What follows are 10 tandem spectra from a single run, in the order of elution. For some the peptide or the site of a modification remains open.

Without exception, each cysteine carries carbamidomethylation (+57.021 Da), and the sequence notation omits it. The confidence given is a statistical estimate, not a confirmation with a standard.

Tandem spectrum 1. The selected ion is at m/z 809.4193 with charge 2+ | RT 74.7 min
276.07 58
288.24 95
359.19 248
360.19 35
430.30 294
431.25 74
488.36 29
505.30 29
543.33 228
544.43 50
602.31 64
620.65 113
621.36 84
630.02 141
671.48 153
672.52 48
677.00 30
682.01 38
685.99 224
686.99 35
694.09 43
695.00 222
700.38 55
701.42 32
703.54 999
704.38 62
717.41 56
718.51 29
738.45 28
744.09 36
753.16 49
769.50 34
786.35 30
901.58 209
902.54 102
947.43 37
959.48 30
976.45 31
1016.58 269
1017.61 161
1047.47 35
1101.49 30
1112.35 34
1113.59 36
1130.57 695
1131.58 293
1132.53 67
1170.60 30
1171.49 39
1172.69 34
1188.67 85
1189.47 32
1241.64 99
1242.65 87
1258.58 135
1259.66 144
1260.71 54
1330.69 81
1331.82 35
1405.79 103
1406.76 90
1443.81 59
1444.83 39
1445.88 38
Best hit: LVFQNDDN(+0.98)QIAALR
ID confidence: high
Not ruled out: none found
Peaks accounted for: 288.24: y2, 359.19: y3, 430.30: y4, 431.25: y4 13C, 488.36: b4, 543.33: y5, 544.43: y5 13C, 602.31: b5, 630.02: y11++, 671.48: y6, 672.52: y6 13C, 700.38: b6-NH3, 701.42: b6-NH3 13C, 703.54: y12++, 717.41: b6, 718.51: b6 13C, 753.16: y13++, 769.50: y7-NH3, 901.58: y8, 902.54: y8 13C, 947.43: b8, 1016.58: y9, 1017.61: y9 13C, 1113.59: y10-NH3, 1130.57: y10, 1131.58: y10 13C, 1170.60: b10-H2O, 1171.49: b10-NH3, 1172.69: b10-NH3 13C, 1188.67: b10, 1241.64: b11-H2O or y11-NH3, 1258.58: y11, 1259.66: b11, 1260.71: b11 13C, 1330.69: b12, 1331.82: b12 13C, 1405.79: y12, 1406.76: y12 13C, 1443.81: b13, 1444.83: b13 13C

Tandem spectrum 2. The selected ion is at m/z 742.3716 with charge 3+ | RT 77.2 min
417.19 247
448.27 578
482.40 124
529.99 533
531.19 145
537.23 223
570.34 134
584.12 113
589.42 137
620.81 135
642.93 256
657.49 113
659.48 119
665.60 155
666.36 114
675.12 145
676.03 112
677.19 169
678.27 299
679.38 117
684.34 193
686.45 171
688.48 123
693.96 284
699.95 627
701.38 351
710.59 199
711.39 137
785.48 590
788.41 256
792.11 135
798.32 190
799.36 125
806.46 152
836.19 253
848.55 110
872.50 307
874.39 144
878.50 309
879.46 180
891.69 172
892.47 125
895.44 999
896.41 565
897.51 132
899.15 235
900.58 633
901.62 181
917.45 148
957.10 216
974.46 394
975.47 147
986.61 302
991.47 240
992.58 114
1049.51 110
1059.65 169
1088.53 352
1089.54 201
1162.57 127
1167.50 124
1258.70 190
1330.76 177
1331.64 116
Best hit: AGPSLEAQKN(+0.98)GIYPNFTFNR
ID confidence: moderate
Not ruled out: AGPSLEAQKNGIYPN(+0.98)FTFNR (very low)
Peaks accounted for, assuming the first: 448.27: y7++, 529.99: y8++, 537.23: y4, 684.34: y5, 699.95: y18+++, 798.32: y6, 799.36: y6 13C, 836.19: y14++ or b16-H2O++, 895.44: y7, 896.41: y7 13C, 900.58: y15++, 957.10: y16++, 1049.51: y18++, 1167.50: b12, 1330.76: b13, 1331.64: b13 13C

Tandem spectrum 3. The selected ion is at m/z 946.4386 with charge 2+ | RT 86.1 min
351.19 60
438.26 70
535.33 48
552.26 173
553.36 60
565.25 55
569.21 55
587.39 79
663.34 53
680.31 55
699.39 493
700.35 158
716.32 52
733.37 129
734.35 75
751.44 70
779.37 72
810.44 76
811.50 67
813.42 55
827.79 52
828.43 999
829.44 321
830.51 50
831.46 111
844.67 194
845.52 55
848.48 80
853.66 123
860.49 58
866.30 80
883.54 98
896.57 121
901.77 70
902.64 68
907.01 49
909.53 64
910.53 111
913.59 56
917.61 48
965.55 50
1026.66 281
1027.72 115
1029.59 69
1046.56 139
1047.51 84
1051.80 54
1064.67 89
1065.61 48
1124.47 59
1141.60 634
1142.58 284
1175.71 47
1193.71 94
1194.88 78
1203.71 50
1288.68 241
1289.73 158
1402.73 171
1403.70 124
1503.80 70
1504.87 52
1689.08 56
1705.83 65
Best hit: SVSDTNFDVVEFNSFGK
ID confidence: very high
Not ruled out: none found
Peaks accounted for: 351.19: y3, 438.26: y4, 535.33: y5-NH3, 552.26: y5, 553.36: y5 13C, 587.39: b6-NH3, 699.39: y6, 700.35: y6 13C, 733.37: b7-H2O, 751.44: b7, 810.44: y7-H2O, 828.43: y7, 829.44: y7 13C, 844.67: y15-H2O++, 848.48: b8-H2O, 853.66: y15++, 866.30: b8, 909.53: y8-H2O, 910.53: y8-NH3, 965.55: b9, 1026.66: y9, 1027.72: y9 13C, 1046.56: b10-H2O, 1064.67: b10, 1065.61: b10 13C, 1141.60: y10, 1142.58: y10 13C, 1175.71: b11-H2O, 1193.71: b11, 1194.88: b11 13C, 1288.68: y11, 1289.73: y11 13C, 1402.73: y12, 1403.70: y12 13C, 1503.80: y13, 1504.87: y13 13C, 1705.83: y15

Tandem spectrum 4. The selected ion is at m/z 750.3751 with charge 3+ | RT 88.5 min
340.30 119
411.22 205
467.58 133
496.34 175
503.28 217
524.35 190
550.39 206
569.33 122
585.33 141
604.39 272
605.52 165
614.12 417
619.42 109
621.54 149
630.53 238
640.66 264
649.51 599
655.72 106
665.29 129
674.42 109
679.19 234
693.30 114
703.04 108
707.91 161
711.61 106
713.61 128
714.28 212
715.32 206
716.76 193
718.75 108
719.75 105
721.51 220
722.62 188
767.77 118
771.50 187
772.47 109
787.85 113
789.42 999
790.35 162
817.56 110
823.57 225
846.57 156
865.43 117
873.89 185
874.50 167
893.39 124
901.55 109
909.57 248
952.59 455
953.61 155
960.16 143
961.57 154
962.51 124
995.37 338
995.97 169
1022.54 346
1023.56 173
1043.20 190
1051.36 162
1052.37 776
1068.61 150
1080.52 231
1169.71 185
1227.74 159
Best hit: RFTNFDQIFGAYGQTN(+0.98)GAIK
ID confidence: high
Not ruled out: none found
Peaks accounted for: 503.28: y5, 585.33: b9++, 604.39: y6, 614.12: b10++ or y12++, 649.51: b11++, 789.42: y8, 790.35: y8 13C, 823.57: b14++, 873.89: b15++, 952.59: y9, 953.61: y9 13C, 960.16: b17++, 995.37: b18++, 1022.54: b8, 1043.20: b19-H2O++, 1052.37: b19++, 1080.52: y11, 1227.74: y12

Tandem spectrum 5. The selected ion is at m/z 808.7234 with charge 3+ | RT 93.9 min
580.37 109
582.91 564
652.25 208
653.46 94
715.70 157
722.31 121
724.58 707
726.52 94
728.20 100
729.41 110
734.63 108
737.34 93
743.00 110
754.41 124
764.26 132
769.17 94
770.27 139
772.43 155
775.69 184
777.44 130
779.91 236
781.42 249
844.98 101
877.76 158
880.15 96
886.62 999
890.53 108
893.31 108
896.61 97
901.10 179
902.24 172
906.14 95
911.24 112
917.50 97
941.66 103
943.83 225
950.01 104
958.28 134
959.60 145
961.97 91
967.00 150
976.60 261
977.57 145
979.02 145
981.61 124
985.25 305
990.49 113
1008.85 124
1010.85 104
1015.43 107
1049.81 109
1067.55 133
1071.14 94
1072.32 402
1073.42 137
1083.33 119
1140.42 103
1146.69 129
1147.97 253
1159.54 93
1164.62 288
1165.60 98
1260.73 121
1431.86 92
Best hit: LNFYNPINPWPGNSSGTAFGNR picked at isotope +1
ID confidence: high
Not ruled out: none found
Peaks accounted for: 582.91: y12++, 652.25: b5, 722.31: y7, 724.58: y14++, 781.42: y15++, 880.15: b16++, 886.62: y17++, 896.61: y9, 943.83: y18++, 976.60: b8, 977.57: b8 13C, 1067.55: y11, 1164.62: y12, 1165.60: y12 13C

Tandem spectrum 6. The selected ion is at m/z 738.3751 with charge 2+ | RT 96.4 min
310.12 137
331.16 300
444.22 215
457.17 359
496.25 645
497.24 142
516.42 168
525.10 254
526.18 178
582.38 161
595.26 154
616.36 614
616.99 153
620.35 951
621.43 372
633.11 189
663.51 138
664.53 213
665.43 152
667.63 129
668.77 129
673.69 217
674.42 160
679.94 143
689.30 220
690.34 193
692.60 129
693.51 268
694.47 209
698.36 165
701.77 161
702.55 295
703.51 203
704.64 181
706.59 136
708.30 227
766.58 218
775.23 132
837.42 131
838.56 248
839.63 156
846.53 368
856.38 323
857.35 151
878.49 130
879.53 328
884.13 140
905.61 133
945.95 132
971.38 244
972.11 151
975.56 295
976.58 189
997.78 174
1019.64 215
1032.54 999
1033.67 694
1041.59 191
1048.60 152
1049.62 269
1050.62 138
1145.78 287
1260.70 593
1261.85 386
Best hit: SQDLGELLYFYK
ID confidence: very high
Not ruled out: none found
Peaks accounted for: 310.12: y2, 331.16: b3, 444.22: b4, 457.17: y3, 620.35: y4, 621.43: y4 13C, 838.56: b8-H2O, 839.63: b8-H2O 13C, 846.53: y6, 856.38: b8, 857.35: b8 13C, 975.56: y7, 976.58: y7 13C, 1019.64: b9, 1032.54: y8, 1033.67: y8 13C, 1145.78: y9, 1260.70: y10, 1261.85: y10 13C

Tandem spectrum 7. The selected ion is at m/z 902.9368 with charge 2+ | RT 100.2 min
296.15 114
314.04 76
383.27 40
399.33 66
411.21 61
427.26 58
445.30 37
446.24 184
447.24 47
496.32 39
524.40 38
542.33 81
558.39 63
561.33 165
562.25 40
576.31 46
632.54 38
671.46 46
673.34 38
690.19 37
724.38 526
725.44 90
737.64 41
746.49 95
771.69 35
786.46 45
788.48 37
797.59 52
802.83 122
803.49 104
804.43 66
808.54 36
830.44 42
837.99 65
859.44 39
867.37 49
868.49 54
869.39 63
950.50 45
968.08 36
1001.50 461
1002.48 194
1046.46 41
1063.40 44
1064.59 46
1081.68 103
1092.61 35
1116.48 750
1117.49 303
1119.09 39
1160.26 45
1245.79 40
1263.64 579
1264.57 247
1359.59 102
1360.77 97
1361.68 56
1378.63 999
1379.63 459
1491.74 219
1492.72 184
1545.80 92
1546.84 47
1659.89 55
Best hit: LSLLDFN(+0.98)NYYDGEIK
ID confidence: moderate
Not ruled out: LSLLDFNN(+0.98)YYDGEIK (very low)
Peaks accounted for, assuming the first: 296.15: b3-H2O, 399.33: a4, 427.26: b4, 446.24: y4, 447.24: y4 13C, 524.40: b5-H2O, 542.33: b5, 561.33: y5, 562.25: y5 13C, 632.54: y10++, 671.46: b6-H2O, 724.38: y6, 725.44: y6 13C, 746.49: y12++, 786.46: b7-H2O, 802.83: y13++, 804.43: b7, 869.39: y7-H2O, 1001.50: y8, 1002.48: y8 13C, 1064.59: b9-NH3, 1081.68: b9, 1116.48: y9, 1117.49: y9 13C, 1263.64: y10, 1264.57: y10 13C, 1359.59: b11, 1360.77: b11 13C, 1378.63: y11, 1379.63: y11 13C, 1491.74: y12, 1492.72: y12 13C, 1545.80: b13, 1546.84: b13 13C

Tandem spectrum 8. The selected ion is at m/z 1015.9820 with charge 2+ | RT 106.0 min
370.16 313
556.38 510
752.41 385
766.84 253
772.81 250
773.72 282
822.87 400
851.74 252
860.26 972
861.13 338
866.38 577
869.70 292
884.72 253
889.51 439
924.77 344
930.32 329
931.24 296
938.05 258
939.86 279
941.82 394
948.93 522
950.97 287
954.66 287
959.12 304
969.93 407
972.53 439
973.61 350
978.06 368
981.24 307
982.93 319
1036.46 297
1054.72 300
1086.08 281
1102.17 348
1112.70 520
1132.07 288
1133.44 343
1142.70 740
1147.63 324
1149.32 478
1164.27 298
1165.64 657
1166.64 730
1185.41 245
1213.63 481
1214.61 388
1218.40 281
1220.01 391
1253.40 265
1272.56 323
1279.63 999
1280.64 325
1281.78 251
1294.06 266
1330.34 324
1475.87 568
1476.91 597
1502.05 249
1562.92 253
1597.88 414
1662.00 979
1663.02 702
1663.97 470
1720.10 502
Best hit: LFDGISGQAFENPVSVGYM
ID confidence: high
Not ruled out: none found
Peaks accounted for: 370.16: y3, 556.38: y5, 752.41: y7, 866.38: y8, 889.51: b9, 1036.46: b10, 1142.70: y10, 1147.63: b11-H2O, 1165.64: b11, 1213.63: y11, 1214.61: y11 13C, 1279.63: b12, 1280.64: b12 13C, 1475.87: b14, 1476.91: b14 13C, 1562.92: b15, 1662.00: b16, 1663.02: b16 13C

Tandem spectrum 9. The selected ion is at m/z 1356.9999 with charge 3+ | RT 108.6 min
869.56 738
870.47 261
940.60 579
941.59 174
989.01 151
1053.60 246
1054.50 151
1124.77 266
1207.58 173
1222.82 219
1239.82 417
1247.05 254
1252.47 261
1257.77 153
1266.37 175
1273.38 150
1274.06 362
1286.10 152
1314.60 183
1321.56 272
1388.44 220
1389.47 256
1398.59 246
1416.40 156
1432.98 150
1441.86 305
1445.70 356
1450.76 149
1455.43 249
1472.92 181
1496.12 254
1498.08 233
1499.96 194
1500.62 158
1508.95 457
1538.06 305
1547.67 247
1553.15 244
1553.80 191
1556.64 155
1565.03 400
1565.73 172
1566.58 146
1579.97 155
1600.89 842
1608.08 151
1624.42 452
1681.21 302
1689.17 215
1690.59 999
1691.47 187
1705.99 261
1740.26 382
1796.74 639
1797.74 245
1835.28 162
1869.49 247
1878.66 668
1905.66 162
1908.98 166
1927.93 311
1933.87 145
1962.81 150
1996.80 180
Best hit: TIVYNVNCDTITEDDRILSSASCTTN(+0.98)ALAPLVNALDK
ID confidence: high
Not ruled out: none found
Peaks accounted for: 869.56: y8, 870.47: y8 13C, 940.60: y9, 941.59: y9 13C, 1053.60: y10, 1054.50: y10 13C, 1124.77: y11, 1239.82: y12, 1274.06: y24++, 1314.60: b23++, 1441.86: y14, 1445.70: y27++, 1496.12: y28++, 1499.96: b27-H2O++, 1508.95: b27++, 1565.03: b28++, 1600.89: b29++, 1690.59: y31++, 1705.99: b31++, 1740.26: y32++, 1796.74: y33++, 1869.49: y34-H2O++, 1878.66: y34++, 1927.93: y35++, 1933.87: y19

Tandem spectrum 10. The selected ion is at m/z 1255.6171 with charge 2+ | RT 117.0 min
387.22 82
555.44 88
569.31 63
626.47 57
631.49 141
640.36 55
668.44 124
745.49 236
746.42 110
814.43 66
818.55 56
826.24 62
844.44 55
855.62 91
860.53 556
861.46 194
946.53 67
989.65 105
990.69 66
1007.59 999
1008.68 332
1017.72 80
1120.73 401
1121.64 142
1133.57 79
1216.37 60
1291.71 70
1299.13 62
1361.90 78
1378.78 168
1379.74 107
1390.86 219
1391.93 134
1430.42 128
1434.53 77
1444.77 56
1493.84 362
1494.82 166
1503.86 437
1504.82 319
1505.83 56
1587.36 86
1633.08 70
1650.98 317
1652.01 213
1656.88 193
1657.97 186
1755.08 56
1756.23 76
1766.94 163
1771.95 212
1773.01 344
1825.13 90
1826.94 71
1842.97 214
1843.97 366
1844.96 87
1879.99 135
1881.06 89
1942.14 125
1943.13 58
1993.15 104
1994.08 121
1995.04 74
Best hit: LALAEAVADYDEEIFNN(+0.98)LLEEK
ID confidence: moderate
Not ruled out: LALAEAVADYDEEIFN(+0.98)NLLEEK (very low)
Peaks accounted for, assuming the first: 387.22: y3-H2O, 569.31: b6, 631.49: y5, 668.44: b7, 860.53: y7, 861.46: y7 13C, 989.65: a10 or y8-H2O, 1007.59: y8, 1008.68: y8 13C, 1017.72: b10, 1120.73: y9, 1121.64: y9 13C, 1361.90: y11-NH3, 1378.78: y11, 1379.74: y11 13C, 1390.86: b13, 1391.93: b13 13C, 1493.84: y12, 1494.82: y12 13C, 1503.86: b14, 1504.82: b14 13C, 1650.98: b15, 1652.01: b15 13C, 1656.88: y13, 1657.97: y13 13C, 1771.95: y14, 1842.97: y15, 1879.99: b17, 1881.06: b17 13C, 1942.14: y16, 1943.13: y16 13C, 1993.15: b18, 1994.08: b18 13C

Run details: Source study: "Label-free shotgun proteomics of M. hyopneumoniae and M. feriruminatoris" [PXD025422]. Species listed for the study: Mesomycoplasma hyopneumoniae 232 and Mycoplasma feriruminatoris. Whole-proteome label-free shotgun comparison of a slow-growing mycoplasma (M. hyopneumoniae) and a fast-growing one (M. feriruminatoris) to study proteome features linked to growth rate. Cells of each species were grown in their own medium, lysed with urea or SDS buffer, with two biological replicates per condition and species. Experimental condition: strain: 232; material: cells; medium: Hayflick medium without glucose with 0.5% sodium pyruvate; time: 48 h growth. Digested with trypsin. The instrument in this experiment was LTQ Orbitrap Velos; ions were fragmented by CID. MS2 resolution: low (0.5 m/z tolerance).